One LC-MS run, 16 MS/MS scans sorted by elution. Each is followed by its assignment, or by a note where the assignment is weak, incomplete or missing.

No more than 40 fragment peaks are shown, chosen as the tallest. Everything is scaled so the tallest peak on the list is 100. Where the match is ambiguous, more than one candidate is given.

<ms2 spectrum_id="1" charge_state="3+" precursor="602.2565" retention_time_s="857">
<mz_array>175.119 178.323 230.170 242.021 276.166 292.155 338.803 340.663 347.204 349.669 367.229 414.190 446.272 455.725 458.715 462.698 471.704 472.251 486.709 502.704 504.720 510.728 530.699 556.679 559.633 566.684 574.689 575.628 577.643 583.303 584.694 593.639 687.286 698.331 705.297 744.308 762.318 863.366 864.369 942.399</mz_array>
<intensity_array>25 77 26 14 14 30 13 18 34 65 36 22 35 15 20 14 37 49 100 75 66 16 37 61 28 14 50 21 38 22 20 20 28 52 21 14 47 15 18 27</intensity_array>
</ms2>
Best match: [+229.1629]-HTDDEMT[+79.9663]GYVATR
Match probability: 0.65
Close rivals: [+229.1629]-HTDDEMTGY[+79.9663]VATR, probability 0.25
Precursor neutral mass: 1803.748 Da
Peaks accounted for for the leading candidate: y1 at 175.119, y2 at 276.166, y3 at 347.204, y4 at 446.272, b1 at 367.229, b3 at 583.303, b3^2 at 292.155, b4 at 698.331, b4^2 at 349.669, b5^2 at 414.190, b4-H2O^2 at 340.663, intact tag at 230.170

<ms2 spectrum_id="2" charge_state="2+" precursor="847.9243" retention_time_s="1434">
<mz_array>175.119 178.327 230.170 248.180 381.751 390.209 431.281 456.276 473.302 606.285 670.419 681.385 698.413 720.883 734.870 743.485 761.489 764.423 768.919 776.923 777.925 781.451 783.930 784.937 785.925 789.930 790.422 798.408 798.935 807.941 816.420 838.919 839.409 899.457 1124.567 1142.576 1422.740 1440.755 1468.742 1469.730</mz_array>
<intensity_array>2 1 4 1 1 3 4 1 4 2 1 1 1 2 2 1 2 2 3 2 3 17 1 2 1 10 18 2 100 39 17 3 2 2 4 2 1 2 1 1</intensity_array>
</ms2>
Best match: [+229.1629]-SRPQT[+79.9663]PLSEASGR
Match probability: 0.99
Close rivals: none found
Calculated monoisotopic mass: 1693.8352 Da | Precursor neutral mass: 1693.834 Da | Residues the ladder does not order: S1-R2, P3-Q4, P6-L7, S8-E9, A10-G12
Peaks accounted for: y1 at 175.119, y4 at 390.209, y6 at 606.285, y8 at 816.420, b2 at 473.302, b4 at 698.413, y8-H2O at 798.408, y9-H3PO4 at 899.457, y11-H3PO4 at 1124.567, b2-NH3 at 456.276, b4-NH3 at 681.385, b5-H3PO4 at 781.451, b12-H3PO4 at 1422.740, a4 at 670.419, precursor-H3PO4^2 at 798.935, precursor-H2O^2 at 838.919, precursor-NH3^2 at 839.409, intact tag at 230.170

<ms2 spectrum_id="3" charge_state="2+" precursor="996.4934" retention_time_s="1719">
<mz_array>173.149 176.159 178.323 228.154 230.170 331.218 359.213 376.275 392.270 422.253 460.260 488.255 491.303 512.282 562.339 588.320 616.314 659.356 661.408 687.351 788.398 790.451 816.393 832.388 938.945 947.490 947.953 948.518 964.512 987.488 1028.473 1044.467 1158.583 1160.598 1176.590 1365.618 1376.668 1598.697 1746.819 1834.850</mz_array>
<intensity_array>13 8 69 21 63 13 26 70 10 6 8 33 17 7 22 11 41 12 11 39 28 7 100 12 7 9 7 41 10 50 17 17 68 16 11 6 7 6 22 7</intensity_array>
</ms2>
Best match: [+229.1629]-EEQAEP[+15.9949]DGTEVADK[+229.1629]
Match probability: 0.70
Close rivals: none found
Precursor neutral mass: 1990.972 Da
Peaks accounted for: y1 at 376.275, y2 at 491.303, y3 at 562.339, y4 at 661.408, y5 at 790.451, y7 at 948.518, y9 at 1176.590, y11 at 1376.668, b1 at 359.213, b2 at 488.255, b3 at 616.314, b4 at 687.351, b5 at 816.393, b7 at 1044.467, y9-H2O at 1158.583, b13-H2O at 1598.697, a1 at 331.218, a2 at 460.260, a3 at 588.320, a4 at 659.356, a5 at 788.398, precursor-H2O^2 at 987.488, intact tag at 230.170

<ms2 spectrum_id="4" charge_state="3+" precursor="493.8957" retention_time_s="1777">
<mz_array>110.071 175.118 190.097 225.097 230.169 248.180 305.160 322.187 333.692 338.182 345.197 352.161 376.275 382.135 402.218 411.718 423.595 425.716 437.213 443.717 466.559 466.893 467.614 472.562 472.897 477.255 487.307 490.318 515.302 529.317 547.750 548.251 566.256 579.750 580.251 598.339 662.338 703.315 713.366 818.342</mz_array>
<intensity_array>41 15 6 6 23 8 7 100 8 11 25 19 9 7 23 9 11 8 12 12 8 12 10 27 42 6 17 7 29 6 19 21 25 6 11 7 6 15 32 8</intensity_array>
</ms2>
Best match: [+229.1629]-N[+0.9840]GLM[+15.9949]DHEDFR
Match probability: 0.99
Close rivals: none found
Calculated monoisotopic mass: 1478.6663 Da | Precursor neutral mass: 1478.665 Da | Residues the ladder does not order: none
Peaks accounted for: y1 at 175.118, y2 at 322.187, y3 at 437.213, y4 at 566.256, y5 at 703.315, y5^2 at 352.161, y6 at 818.342, b1 at 345.197, b2 at 402.218, b3 at 515.302, b4 at 662.338, b8^2 at 579.750, y2-NH3 at 305.160, y4-H2O at 548.251, b4-CH4SO at 598.339, b5-CH4SO at 713.366, a3 at 487.307, precursor-CH4SO^3 at 472.562, int. DHE at 382.135, immonium H at 110.071, intact tag at 230.169, precursor-CH4SO^3+i at 472.897

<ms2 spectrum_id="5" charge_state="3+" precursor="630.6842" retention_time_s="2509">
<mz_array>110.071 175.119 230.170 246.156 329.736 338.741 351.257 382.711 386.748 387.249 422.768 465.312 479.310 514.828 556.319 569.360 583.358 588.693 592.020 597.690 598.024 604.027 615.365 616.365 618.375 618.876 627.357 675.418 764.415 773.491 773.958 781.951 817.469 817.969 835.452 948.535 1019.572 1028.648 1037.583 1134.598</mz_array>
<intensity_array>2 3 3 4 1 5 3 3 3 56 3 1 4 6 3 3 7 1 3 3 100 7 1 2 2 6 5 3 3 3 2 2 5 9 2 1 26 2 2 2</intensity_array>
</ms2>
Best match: [+229.1629]-AK[+229.1629]N[+0.9840]ALAHALQS[+79.9663]AR
Match probability: 0.90
Close rivals: none found
Calculated monoisotopic mass: 1889.0290 Da | Precursor neutral mass: 1889.031 Da | Residues the ladder does not order: A1-K2, Q10-S11
Peaks accounted for: y1 at 175.119, y2 at 246.156, b2^2 at 329.736, b3 at 773.491, b3^2 at 387.249, b4^2 at 422.768, b5^2 at 479.310, b6 at 1028.648, b6^2 at 514.828, b7^2 at 583.358, b8^2 at 618.876, b9^2 at 675.418, y5-H3PO4 at 556.319, y6-H3PO4 at 627.357, y7-H3PO4 at 764.415, y7-H3PO4^2 at 382.711, y8-H3PO4 at 835.452, y9-H3PO4 at 948.535, y10-H3PO4 at 1019.572, y11-H3PO4 at 1134.598, b11-H3PO4^2 at 773.958, precursor-H3PO4^3 at 598.024, immonium H at 110.071, intact tag at 230.170

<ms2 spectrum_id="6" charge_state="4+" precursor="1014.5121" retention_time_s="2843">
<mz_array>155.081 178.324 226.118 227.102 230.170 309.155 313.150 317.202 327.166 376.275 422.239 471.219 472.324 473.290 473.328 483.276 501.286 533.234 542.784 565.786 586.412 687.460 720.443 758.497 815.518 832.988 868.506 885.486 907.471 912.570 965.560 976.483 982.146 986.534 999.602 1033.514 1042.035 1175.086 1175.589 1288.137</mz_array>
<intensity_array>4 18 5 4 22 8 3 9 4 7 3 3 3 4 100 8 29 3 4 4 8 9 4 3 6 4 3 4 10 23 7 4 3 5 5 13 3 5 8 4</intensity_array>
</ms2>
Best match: [+229.1629]-SPSPPPDGSPAAT[+79.9663]PEIRVN[+0.9840]HEPEPASGASPGATIPK[+229.1629]
Match probability: 0.75
Close rivals: [+229.1629]-SPSPPPDGS[+79.9663]PAATPEIRVNHEPEPASGASPGATIPK[+229.1629] with an M+1 precursor, probability 0.10
Precursor neutral mass: 4054.019 Da
Peaks accounted for for the leading candidate: y1 at 376.275, y2 at 473.328, y3 at 586.412, y4 at 687.460, y5 at 758.497, y6 at 815.518, y7 at 912.570, y8 at 999.602, b1 at 317.202, b3 at 501.286, b7 at 907.471, b18^2 at 1033.514, b3-H2O at 483.276, b19-H3PO4^2 at 1042.035, b21-H3PO4^2 at 1175.086, b23-H3PO4^2 at 1288.137, a3 at 473.290, int. PG at 155.081, int. PGA at 226.118, int. PE at 227.102, int. GSPA at 313.150, int. SPAA at 327.166, int. PASGAS at 471.219, intact tag at 230.170, b21-H3PO4^2+i at 1175.589

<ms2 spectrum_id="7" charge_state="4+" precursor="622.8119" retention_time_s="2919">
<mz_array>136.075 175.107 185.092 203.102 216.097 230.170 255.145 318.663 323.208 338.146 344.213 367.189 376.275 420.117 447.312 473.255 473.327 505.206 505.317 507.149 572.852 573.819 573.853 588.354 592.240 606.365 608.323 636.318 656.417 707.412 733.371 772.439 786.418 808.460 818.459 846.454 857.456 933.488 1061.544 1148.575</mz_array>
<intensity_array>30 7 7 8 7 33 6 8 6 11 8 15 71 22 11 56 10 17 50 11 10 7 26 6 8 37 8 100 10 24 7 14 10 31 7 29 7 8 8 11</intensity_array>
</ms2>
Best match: [+229.1629]-NEYPLSQSPNC[+45.9877]GITTTEK[+229.1629] with an M+2 precursor
Match probability: 0.80
Close rivals: [+229.1629]-NEYPLSQSPN[+0.9840]C[+45.9877]GITTTEK[+229.1629] with an M+1 precursor, probability 0.15
Precursor neutral mass: 2487.218 Da (M+2 peak)
Peaks accounted for for the leading candidate: y1 at 376.275, y2 at 505.317, y3 at 606.365, y4 at 707.412, y5 at 808.460, b1 at 344.213, b2 at 473.255, b3 at 636.318, b4 at 733.371, b5 at 846.454, b6 at 933.488, b7 at 1061.544, b8 at 1148.575, y3-H2O at 588.354, a3 at 608.323, a5 at 818.459, int. TT-CO at 175.107, int. SP at 185.092, int. TT at 203.102, int. SQ at 216.097, immonium Y at 136.075, intact tag at 230.170

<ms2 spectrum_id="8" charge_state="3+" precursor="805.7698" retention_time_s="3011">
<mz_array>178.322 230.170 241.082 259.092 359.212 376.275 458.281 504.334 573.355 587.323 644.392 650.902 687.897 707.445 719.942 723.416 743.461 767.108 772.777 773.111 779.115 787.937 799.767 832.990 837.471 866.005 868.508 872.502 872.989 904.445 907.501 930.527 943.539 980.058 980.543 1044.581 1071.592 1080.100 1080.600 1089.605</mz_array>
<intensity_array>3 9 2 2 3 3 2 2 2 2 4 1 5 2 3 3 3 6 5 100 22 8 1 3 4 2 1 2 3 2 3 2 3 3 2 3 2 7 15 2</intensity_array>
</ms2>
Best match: [+229.1629]-EVQTSELK[+229.1629]AEVAS[+79.9663]QK[+229.1629] with an M+1 precursor
Match probability: 0.70
Close rivals: none found
Precursor neutral mass: 2414.288 Da (M+1 peak)
Peaks accounted for: y1 at 376.275, y2 at 504.334, b1 at 359.212, b2 at 458.281, b12^2 at 872.502, y3-H3PO4 at 573.355, y4-H3PO4 at 644.392, y5-H3PO4 at 743.461, y7-H3PO4 at 943.539, y8-H3PO4^2 at 650.902, y9-H3PO4^2 at 707.445, y12-H3PO4^2 at 866.005, precursor-H3PO4^3 at 772.777, precursor-NH3^3 at 799.767, intact tag at 230.170, precursor-H3PO4^3+i at 773.111

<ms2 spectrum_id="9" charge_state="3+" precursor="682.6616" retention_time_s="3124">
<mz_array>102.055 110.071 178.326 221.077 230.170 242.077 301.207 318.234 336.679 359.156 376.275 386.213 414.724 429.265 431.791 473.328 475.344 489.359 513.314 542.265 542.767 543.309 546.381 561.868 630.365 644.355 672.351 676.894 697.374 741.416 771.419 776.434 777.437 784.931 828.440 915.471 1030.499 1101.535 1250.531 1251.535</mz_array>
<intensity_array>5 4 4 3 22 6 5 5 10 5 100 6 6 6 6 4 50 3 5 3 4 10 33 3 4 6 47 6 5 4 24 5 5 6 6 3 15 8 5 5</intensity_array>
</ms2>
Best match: [+229.1629]-AQNEVGSDAC[+45.9877]VC[+45.9877]AVK[+229.1629] with an M+2 precursor
Match probability: 0.99
Close rivals: none found
Calculated monoisotopic mass: 2042.9663 Da | Precursor neutral mass: 2044.963 Da (M+2 peak) | Residues the ladder does not order: V11-C12
Peaks accounted for: y1 at 376.275, y2 at 475.344, y3 at 546.381, b1 at 301.207, b2 at 429.265, b3 at 543.309, b4 at 672.351, b5 at 771.419, b6 at 828.440, b7 at 915.471, b8 at 1030.499, b9 at 1101.535, b10 at 1250.531, a4 at 644.355, int. VGSD at 359.156, immonium E at 102.055, intact tag at 230.170, b10+i at 1251.535

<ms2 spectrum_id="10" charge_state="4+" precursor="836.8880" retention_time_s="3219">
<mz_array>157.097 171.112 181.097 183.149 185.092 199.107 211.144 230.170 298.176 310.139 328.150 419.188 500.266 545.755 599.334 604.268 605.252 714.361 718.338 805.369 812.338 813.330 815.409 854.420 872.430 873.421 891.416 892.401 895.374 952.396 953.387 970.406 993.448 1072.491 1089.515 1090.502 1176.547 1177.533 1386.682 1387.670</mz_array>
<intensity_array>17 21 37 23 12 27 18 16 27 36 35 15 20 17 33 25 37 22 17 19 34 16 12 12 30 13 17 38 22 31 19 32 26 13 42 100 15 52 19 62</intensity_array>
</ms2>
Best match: [+229.1629]-SNS[+79.9663]VDTGPSSSLSTPTEPLSPTSSLGEERN[+0.9840] with an M+1 precursor
Match probability: 0.90
Close rivals: none found
Calculated monoisotopic mass: 3342.5191 Da | Precursor neutral mass: 3343.523 Da (M+1 peak) | Residues the ladder does not order: S1-D5, T6-G7, P8-E17, P18-L19, G26-E27, E28-N30
Peaks accounted for: y3 at 419.188, y5 at 605.252, y6 at 718.338, y7 at 805.369, y8 at 892.401, y9 at 993.448, y10 at 1090.502, y10^2 at 545.755, y11 at 1177.533, y13 at 1387.670, b5 at 812.338, b7 at 970.406, y10-H2O at 1072.491, b3-H3PO4 at 500.266, b4-H3PO4 at 599.334, b5-H3PO4 at 714.361, b6-H3PO4 at 815.409, b6-H2O at 895.374, b7-H3PO4 at 872.430, b7-H2O at 952.396, b7-NH3 at 953.387, int. PS-CO at 157.097, int. LG at 171.112, int. TP-H2O at 181.097, int. PL-CO at 183.149, int. PS at 185.092, int. TP at 199.107, int. PL at 211.144, int. PLS at 298.176, int. PTE-H2O at 310.139, int. PTE at 328.150, intact tag at 230.170

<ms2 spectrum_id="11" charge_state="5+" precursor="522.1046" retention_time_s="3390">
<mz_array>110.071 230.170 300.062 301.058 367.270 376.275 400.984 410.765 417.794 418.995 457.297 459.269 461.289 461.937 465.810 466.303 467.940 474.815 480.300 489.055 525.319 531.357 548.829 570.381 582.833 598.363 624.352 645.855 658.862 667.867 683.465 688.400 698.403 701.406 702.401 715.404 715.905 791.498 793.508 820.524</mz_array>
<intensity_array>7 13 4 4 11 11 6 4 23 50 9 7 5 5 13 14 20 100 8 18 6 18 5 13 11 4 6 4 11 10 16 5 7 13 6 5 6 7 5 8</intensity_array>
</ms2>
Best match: [+229.1629]-VQLLHTQN[+0.9840]T[+79.9663]SLINTK[+229.1629]K[+229.1629]
Match probability: 0.80
Close rivals: none found
Precursor neutral mass: 2605.487 Da
Peaks accounted for: y1 at 376.275, y2^2 at 367.270, y3^2 at 417.794, y4^2 at 474.815, y5^2 at 531.357, b2 at 457.297, b3 at 570.381, b4 at 683.465, b5 at 820.524, b5^2 at 410.765, b6^2 at 461.289, b7^2 at 525.319, b8^2 at 582.833, y4-H2O^2 at 465.810, y4-NH3^2 at 466.303, b9-H3PO4^2 at 624.352, b10-H3PO4^2 at 667.867, immonium H at 110.071, intact tag at 230.170

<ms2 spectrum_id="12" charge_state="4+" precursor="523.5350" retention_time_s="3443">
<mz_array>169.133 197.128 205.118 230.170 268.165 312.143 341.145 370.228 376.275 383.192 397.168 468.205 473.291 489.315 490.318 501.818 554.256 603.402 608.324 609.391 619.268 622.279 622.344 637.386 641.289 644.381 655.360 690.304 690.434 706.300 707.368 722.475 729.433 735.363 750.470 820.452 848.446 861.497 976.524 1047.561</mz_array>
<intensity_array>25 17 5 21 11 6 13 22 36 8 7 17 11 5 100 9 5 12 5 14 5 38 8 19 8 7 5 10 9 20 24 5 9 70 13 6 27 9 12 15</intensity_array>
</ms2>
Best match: [+229.1629]-AS[+79.9663]PGLLPVAN[+0.9840]GNSLNK[+229.1629]
Match probability: 0.90
Close rivals: none found
Calculated monoisotopic mass: 2090.1179 Da | Precursor neutral mass: 2090.111 Da | Residues the ladder does not order: A1-S2, P3-G4, P7-V8, G11-N12
Peaks accounted for: y1 at 376.275, y2 at 490.318, y3 at 603.402, y4 at 690.434, y6 at 861.497, y7 at 976.524, y8 at 1047.561, y10^2 at 622.344, b2 at 468.205, b4 at 622.279, b5 at 735.363, b6 at 848.446, y2-NH3 at 473.291, b2-H3PO4 at 370.228, b5-H3PO4 at 637.386, b6-H3PO4 at 750.470, a5 at 707.368, a6 at 820.452, int. PV-CO at 169.133, int. PV at 197.128, int. PGL at 268.165, int. PVAN[+0.9840] at 383.192, int. PVAN[+0.9840]GN at 554.256, intact tag at 230.170

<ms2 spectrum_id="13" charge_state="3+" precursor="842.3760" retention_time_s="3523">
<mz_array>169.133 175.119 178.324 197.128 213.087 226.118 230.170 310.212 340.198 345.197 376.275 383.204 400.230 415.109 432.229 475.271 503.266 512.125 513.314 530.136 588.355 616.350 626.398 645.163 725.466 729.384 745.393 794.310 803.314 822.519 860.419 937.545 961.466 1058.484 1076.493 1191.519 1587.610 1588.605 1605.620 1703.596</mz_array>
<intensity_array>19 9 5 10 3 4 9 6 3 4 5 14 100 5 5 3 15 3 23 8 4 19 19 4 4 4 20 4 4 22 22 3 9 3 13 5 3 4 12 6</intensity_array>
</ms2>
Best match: [+229.1629]-DSALQ[+0.9840]DT[+79.9663]DDSDDDPVLIPGAR
Match probability: 0.90
Close rivals: none found
Calculated monoisotopic mass: 2524.1057 Da | Precursor neutral mass: 2524.106 Da | Residues the ladder does not order: T7-D12, P18-A20
Peaks accounted for: y1 at 175.119, y4 at 400.230, y5 at 513.314, y6 at 626.398, y7 at 725.466, y8 at 822.519, y9 at 937.545, b1 at 345.197, b2 at 432.229, b3 at 503.266, b4 at 616.350, b5 at 745.393, b6 at 860.419, b13 at 1703.596, y4-NH3 at 383.204, b8-H3PO4 at 1058.484, b13-H3PO4 at 1605.620, a3 at 475.271, a4 at 588.355, int. PV-CO at 169.133, int. PV at 197.128, int. DP at 213.087, int. PGA at 226.118, int. PVL at 310.212, intact tag at 230.170

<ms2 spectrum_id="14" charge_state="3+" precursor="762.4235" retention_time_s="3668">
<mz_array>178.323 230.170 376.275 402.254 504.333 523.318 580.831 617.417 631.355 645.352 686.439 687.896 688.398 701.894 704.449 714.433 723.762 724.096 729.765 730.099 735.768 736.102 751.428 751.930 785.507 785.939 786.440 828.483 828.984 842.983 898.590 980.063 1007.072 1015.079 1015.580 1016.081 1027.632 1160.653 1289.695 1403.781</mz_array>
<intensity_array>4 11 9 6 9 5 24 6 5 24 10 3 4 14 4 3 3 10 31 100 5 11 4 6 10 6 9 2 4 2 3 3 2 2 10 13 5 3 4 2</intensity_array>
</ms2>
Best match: [+229.1629]-SK[+229.1629]QLEDELVS[+79.9663]LQK[+229.1629] with an M+1 precursor
Match probability: 0.65
Close rivals: [+229.1629]-S[+79.9663]K[+229.1629]Q[+0.9840]LEDELVSLQK[+229.1629], probability 0.15; [+229.1629]-S[+79.9663]K[+229.1629]QLEDELVSLQK[+229.1629] with an M+1 precursor, probability 0.05
Precursor neutral mass: 2284.249 Da (M+1 peak)
Peaks accounted for for the leading candidate: y1 at 376.275, y2 at 504.333, y3 at 617.417, y4-H3PO4 at 686.439, b3-NH3 at 785.507, b4-NH3 at 898.590, b5-NH3 at 1027.632, intact tag at 230.170

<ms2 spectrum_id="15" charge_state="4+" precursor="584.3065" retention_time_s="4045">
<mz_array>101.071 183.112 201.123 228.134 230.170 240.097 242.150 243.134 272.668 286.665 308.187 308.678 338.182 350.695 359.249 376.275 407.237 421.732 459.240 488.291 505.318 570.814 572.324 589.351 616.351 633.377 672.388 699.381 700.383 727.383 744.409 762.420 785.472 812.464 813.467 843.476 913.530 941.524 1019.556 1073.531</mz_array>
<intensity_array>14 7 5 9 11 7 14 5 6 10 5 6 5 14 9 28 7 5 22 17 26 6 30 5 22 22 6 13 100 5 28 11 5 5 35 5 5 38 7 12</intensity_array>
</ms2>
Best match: [+229.1629]-LE[+14.0157]QQTDDLEGSLEQEK[+229.1629]
Match probability: 0.25
Close rivals: [+229.1629]-LEQQTD[+14.0157]DLEGSLEQEK[+229.1629], probability 0.05; [+229.1629]-LEQQTDD[+14.0157]LEGSLEQEK[+229.1629], probability 0.05
Precursor neutral mass: 2333.197 Da
Peaks accounted for for the leading candidate: y1 at 376.275, y2 at 505.318, y3 at 633.377, y4 at 762.420, y7 at 1019.556, b5 at 843.476, b7 at 1073.531, y1-NH3 at 359.249, y2-NH3 at 488.291, y3-NH3 at 616.351, y3-H2O^2 at 308.187, y3-NH3^2 at 308.678, y4-H2O at 744.409, immonium Q at 101.071, intact tag at 230.170

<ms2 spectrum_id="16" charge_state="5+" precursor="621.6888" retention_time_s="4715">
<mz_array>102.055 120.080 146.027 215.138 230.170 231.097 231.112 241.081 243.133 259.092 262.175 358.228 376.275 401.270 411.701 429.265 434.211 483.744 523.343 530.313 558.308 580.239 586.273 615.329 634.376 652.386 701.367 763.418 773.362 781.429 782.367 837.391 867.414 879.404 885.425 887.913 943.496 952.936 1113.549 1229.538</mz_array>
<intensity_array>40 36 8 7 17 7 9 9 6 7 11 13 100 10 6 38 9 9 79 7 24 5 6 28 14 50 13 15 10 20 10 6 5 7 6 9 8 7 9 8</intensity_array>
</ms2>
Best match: [+229.1629]-AGAEGS[+79.9663]SNVFSM[+15.9949]FDQTQIQEFK[+229.1629]E
Match probability: 0.45
Close rivals: [+229.1629]-AGAEGSS[+79.9663]NVFSM[+15.9949]FDQTQIQEFK[+229.1629]E, probability 0.40
Precursor neutral mass: 3103.408 Da
Peaks accounted for for the leading candidate: y3 at 652.386, y4 at 781.429, b2 at 358.228, b3 at 429.265, b4 at 558.308, b5 at 615.329, b10 at 1229.538, y3-H2O at 634.376, y4-H2O at 763.418, b8-H3PO4 at 885.425, a3 at 401.270, a4 at 530.313, immonium E at 102.055, immonium F at 120.080, intact tag at 230.170

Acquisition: Material from Mus musculus was analysed. Recorded for this sample: strain: C57BL/6J; material: quadriceps muscle; extract: TiO2 phosphopeptide enrichment (acetyl-lysine flow-through); sex: female; mixed groups: young, aged, aged + Corylin, pooled reference. The peptides result from digestion with trypsin. Instrument | Orbitrap Fusion Lumos.